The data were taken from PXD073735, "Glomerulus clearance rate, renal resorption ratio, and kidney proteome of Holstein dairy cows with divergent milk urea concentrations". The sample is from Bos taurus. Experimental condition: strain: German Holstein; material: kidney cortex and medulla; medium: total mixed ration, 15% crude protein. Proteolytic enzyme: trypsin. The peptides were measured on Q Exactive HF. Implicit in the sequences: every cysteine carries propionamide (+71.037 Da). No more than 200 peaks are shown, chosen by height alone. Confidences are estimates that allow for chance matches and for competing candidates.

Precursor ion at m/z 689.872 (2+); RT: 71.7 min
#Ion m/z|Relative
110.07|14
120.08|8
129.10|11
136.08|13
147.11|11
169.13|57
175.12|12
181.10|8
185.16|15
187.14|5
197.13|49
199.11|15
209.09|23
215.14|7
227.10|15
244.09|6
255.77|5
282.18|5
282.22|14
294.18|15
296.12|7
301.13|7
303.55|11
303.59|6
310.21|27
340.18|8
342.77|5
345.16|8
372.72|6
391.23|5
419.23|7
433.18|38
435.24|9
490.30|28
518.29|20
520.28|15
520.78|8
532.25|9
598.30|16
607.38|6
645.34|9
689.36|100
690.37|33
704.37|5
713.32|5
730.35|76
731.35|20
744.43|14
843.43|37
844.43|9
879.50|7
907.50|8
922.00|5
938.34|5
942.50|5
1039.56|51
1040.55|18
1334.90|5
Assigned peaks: 110.07: immonium H, 136.08: immonium Y, 169.13: internal-PV-28, 197.13: internal-PV, 199.11: a2, 209.09: b2-18, 227.10: b2, 296.12: y2, 301.13: internal-HY, 310.21: internal-IPV, 340.18: b3, 419.23: b4-18, 433.18: y3, 518.29: b5-18, 520.28: y9^2+, 520.78: y9^2+ isotope, 532.25: y4, 598.30: internal-PTVHY, 607.38: internal-PVLPTV, 713.32: y6-17, 730.35: y6, 731.35: y6 isotope, 843.43: y7, 844.43: y7 isotope, 942.50: y8, 1039.56: y9
Sequence: EPIPVLPTVHYN, 0.99
Calculated mass: 1377.7293 Da
Backbone bonds with an ion: 8 of 11
Protein match: Succinate dehydrogenase [ubiquinone] flavoprotein subunit, mitochondrial (SDHA, P31039)
Peptide ends: one end was not made by the enzyme